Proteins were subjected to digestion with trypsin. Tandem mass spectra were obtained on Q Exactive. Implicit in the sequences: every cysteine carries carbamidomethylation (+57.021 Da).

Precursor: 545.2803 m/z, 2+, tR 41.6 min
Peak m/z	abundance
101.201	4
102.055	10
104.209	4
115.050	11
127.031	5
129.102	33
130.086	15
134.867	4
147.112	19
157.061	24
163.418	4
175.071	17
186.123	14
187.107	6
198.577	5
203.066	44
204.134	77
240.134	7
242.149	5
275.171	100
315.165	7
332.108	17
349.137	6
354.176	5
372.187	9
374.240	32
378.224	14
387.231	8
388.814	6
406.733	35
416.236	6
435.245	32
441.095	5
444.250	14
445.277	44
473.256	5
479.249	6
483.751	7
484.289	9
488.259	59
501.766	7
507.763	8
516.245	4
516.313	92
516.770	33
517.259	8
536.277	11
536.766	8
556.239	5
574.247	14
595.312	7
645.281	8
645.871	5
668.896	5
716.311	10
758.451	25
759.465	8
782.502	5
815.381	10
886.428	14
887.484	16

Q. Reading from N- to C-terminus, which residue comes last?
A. K, lysine.

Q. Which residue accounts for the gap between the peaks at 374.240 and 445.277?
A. Here the gap is 71.037, a match for alanine (A) with its residue mass of 71.037.

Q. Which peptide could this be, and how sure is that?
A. SDEK(+114.04)AAVAGK
Reliability: 0.99
Alternative assignments: none

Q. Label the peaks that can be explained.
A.
  102.06 imm. E
  129.10 y(1)-H2O
  130.09 y(1)-NH3
  147.11 y(1)
  175.07 a(2)
  186.12 y(2)-H2O
  187.11 y(2)-NH3
  203.07 b(2)
  204.13 y(2)
  242.15 internal-AAV
  275.17 y(3)
  332.11 b(3)
  354.18 internal-EK(+114.04)-H2O
  372.19 internal-EK(+114.04)
  374.24 y(4)
  435.25 y(8)-H2O 2+
  444.25 y(8) 2+
  445.28 y(5)
  484.29 internal-K(+114.04)AAV
  501.77 y(9) 2+
  516.31 y(6)
  536.28 parent-H2O 2+
  536.77 parent-NH3 2+
  556.24 b(4)-H2O
  574.25 b(4)
  645.28 b(5)
  758.45 y(7)
  815.38 b(7)
  886.43 b(8)
  887.48 y(8)

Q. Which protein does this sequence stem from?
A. Large ribosomal subunit protein uL4 (RPL4, P36578), residues 365 to 374.

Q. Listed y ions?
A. y1, y2, y3, y4, y5, y6, y7, y8 and y9.

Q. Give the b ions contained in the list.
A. b2, b3, b4, b5, b7 and b8.

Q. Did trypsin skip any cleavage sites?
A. No site was missed.